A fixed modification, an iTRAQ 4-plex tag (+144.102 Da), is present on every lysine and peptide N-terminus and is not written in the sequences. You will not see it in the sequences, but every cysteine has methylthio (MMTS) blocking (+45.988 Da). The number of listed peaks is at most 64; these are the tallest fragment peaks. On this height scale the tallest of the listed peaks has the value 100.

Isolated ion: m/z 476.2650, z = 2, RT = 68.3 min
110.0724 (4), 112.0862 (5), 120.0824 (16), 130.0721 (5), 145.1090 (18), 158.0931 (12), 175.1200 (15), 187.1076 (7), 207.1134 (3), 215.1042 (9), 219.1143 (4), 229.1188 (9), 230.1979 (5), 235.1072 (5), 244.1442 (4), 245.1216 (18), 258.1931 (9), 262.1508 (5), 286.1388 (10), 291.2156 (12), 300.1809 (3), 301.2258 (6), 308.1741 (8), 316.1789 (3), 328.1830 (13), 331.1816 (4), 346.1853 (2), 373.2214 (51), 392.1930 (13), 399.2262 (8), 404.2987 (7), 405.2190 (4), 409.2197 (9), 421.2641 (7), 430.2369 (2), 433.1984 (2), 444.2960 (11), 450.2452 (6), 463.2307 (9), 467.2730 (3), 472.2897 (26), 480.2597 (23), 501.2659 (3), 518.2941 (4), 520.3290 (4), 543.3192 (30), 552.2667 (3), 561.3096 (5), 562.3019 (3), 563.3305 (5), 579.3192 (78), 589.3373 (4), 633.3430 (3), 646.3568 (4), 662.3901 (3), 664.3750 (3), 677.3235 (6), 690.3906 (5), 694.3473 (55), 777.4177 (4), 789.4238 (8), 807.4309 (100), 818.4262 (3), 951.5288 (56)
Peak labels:
175.1200 y1
262.1508 y2
409.2197 y3
480.2597 y4
579.3192 y5
694.3473 y6
258.1931 b1
373.2214 b2
472.2897 b3
543.3192 b4
690.3906 b5
777.4177 b6
158.0931 y1-NH3
244.1442 y2-H2O
245.1216 y2-NH3
392.1930 y3-NH3
463.2307 y4-NH3
561.3096 y5-H2O
562.3019 y5-NH3
677.3235 y6-NH3
230.1979 a1
444.2960 a3
467.2730 precursor-H2O(2+)
187.1076 internal-DV-CO
207.1134 internal-FS-CO
215.1042 internal-DV
219.1143 internal-AF
235.1072 internal-FS
286.1388 internal-DVA
112.0862 imm(R-NH3)
120.0824 imm(F)
145.1090 cleaved tag
ID: LDVAFSR, low; else IDVAFSR, low

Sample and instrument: The sample comes from Acidithiobacillus ferrooxidans ATCC 53993. Cells washed, sonicated; proteins precipitated, reduced (TCEP), alkylated (MMTS), trypsin-digested, iTRAQ 4-plex labelled (114 control, 115 adapted 100 mM CdSO4, 116 75 mM CdSO4 shock), pooled; nanoLC C18 250 min gradient, TripleTOF 5600 IDA. Conditions of this sample: strain: ATCC 53993; material: cells; itraq mix: control (114), adapted to 100 mM CdSO4 (115), 60 min shock in 75 mM CdSO4 (116). Proteins were proteolysed with trypsin. Mass spectrometer: TripleTOF 5600.